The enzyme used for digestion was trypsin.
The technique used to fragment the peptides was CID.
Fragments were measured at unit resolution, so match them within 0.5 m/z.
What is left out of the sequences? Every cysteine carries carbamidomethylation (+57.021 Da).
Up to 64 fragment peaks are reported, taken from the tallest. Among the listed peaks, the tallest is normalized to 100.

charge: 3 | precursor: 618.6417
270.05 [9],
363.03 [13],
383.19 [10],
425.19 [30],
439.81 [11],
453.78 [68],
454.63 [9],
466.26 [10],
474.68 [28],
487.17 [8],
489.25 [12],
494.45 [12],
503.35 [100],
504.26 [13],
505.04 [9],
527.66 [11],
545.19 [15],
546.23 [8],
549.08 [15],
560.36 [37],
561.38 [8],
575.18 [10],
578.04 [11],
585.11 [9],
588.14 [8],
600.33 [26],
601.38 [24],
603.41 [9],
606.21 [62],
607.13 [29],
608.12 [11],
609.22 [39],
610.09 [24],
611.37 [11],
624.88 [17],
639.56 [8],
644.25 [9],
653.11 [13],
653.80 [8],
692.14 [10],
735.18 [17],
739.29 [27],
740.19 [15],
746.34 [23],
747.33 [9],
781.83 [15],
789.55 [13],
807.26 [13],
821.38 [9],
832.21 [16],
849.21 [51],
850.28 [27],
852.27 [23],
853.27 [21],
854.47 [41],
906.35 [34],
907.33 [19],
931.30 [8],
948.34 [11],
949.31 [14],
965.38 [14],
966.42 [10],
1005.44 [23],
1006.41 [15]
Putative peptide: RQFIFDVVNEGGESEK [0.99]
Monoisotopic mass: 1852.8955 Da | Mass error: +4.2 ppm | Matched intensity: 56% | Cleavages seen: 9 of 15 | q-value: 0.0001 | Observed mass: 1852.903 Da | Order taken from the database: R1-I4, F5-D6, G12-E13, S14-E15
Peak labels: 363.03 y3; 425.19 y8^2+; 453.78 b7^2+; 474.68 y9^2+; 503.35 b8^2+; 545.19 b4; 549.08 y5; 560.36 b9^2+; 588.14 y6-18; 606.21 y6; 607.13 y6 M+1; 624.88 b10^2+; 735.18 y7; 746.34 b13^2+; 807.26 b6; 849.21 y8; 850.28 y8 M+1; 854.47 b15^2+; 906.35 b7; 907.33 b7 M+1; 948.34 y9; 1005.44 b8; 1006.41 b8 M+1